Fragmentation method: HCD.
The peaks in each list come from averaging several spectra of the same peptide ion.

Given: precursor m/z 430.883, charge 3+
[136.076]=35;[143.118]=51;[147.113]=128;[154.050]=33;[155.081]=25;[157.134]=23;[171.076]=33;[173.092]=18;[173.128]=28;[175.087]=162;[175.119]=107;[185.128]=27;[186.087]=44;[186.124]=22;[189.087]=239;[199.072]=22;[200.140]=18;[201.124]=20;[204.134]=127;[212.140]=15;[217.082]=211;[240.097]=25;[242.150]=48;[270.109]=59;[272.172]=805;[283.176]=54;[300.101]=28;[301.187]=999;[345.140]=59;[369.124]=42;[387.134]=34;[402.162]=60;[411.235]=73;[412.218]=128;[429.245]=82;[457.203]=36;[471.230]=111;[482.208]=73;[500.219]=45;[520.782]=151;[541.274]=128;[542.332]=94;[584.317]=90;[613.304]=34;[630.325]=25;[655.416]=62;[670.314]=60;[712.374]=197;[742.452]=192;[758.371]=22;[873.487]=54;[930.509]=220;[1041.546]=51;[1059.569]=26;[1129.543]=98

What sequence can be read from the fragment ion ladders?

From precursor m/z 430.883 and charge 3+, the neutral mass comes to 1289.627 Da.

y series, read from the C-terminus, starting from water plus a proton (19.018):
y1 147.113: +128.095 = K
y2 204.134: +57.021 = G
y3 301.187: +97.053 = P
y4 429.245: +128.058 = Q
y5 542.332: +113.087 = L/I
y6 655.416: +113.084 = L/I
y7 742.452: +87.036 = S
MH+ - last y ion: 548.18 = an unread stretch

Start at 1.007 (a proton) and follow the b series from the N-terminus:
b2 217.082: +216.075 = a gap that could be C + L/I, or D + T, or E + S
b3 345.140: +128.058 = Q
b4 402.162: +57.022 = G

Between the cleavages of b 402.162 and y 742.452, by the precursor mass: 147.03 = M(+15.99)

Partial sequence: [216.075]QGM(ox)SLLQPGK. Read L as L or I.

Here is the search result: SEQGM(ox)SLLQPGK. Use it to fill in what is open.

216.075: SE, 216.075 by calculation
Whole peptide: calculated 1289.629 Da, measured 1289.627.

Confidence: 99%
Annotation: 147.11 y1, 204.13 y2, 301.19 y3, 429.25 y4, 542.33 y5, 655.42 y6, 742.45 y7, 217.08 b2, 345.14 b3, 402.16 b4, 186.12 y2-H2O, 283.18 y3-H2O, 411.24 y4-H2O, 412.22 y4-NH3, 199.07 b2-H2O, 189.09 a2, 155.08 internal-PG, 173.13 internal-SL-CO, 186.09 internal-QG, 201.12 internal-SL, 242.15 internal-LQ